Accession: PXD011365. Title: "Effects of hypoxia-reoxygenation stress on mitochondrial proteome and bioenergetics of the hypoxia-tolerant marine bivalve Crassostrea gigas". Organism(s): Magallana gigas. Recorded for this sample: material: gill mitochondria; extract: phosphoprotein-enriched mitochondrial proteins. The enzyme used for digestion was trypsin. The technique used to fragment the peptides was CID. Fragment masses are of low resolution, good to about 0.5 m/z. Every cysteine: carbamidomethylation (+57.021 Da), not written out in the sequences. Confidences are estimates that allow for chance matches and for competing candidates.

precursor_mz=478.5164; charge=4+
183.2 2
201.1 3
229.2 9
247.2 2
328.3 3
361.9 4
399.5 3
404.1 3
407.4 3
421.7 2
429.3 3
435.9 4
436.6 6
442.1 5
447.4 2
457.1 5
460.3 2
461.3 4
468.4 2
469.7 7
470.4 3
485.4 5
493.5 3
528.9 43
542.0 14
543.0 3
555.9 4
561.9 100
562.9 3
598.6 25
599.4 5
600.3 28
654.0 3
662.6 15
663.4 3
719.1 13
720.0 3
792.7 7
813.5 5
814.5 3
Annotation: 813.5 [y7], 485.4 [y8^2], 542.0 [y9^2], 662.6 [y11^2], 719.1 [y12^2], 528.9 [y13^3], 561.9 [y14^3], 600.3 [y15^3], 229.2 [b2], 328.3 [b3], 201.1 [a2], 598.6 [y10^2 or b10^2], 814.5 [y7 iso1]
ID: IDVFLQLLRPTDSTHR (confidence 99%)
Modifications: none
Formula: C85H139N25O25
Matched intensity: 73%
Cleavages seen: 8 of 15
Protein's organism: Magallana gigas
Precursor neutral mass: 1910.036 Da